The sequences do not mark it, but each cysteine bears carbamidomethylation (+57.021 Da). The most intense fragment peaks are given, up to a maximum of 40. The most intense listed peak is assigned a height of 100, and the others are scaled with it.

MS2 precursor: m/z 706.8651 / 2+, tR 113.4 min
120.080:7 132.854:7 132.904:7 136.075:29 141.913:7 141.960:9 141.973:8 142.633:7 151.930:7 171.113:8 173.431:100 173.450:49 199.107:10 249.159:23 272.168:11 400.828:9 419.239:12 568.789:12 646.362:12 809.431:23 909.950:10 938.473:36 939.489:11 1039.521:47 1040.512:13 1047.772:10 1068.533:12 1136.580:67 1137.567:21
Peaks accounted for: 272.168 y2 | 419.239 y3 | 646.362 y5 | 809.431 y6 | 938.473 y7 | 1039.521 y8 | 1136.580 y9 | 568.789 y9^2 | 249.159 a2 | 171.113 PT-CO internal | 199.107 PT internal | 120.080 imm. F | 136.075 imm. Y
Ranked matches:
* LYPTEYNIFPR [firm, 99%]
Elemental formula: C68H97N15O18 | Calculated monoisotopic mass: 1411.7136 Da | Mass error: +1.4 ppm | Bond coverage: 7 of 10 | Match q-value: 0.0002 | Source protein: Tubulin polyglutamylase TTLL13 (Ttll13, A4Q9F6) | Location: 166-176 | Species: Mus musculus | Observed mass: 1411.716 Da | Order not fixed by the main ion series: L1-Y2, N7-I8, P10-R11

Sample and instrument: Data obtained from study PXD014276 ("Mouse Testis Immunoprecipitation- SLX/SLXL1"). Source organism: Mus musculus. Recorded for this sample: material: testis lysate; treatment: SLX/SLXL1 antibody immunoprecipitation. The peptides result from digestion with trypsin. Fragmentation: HCD.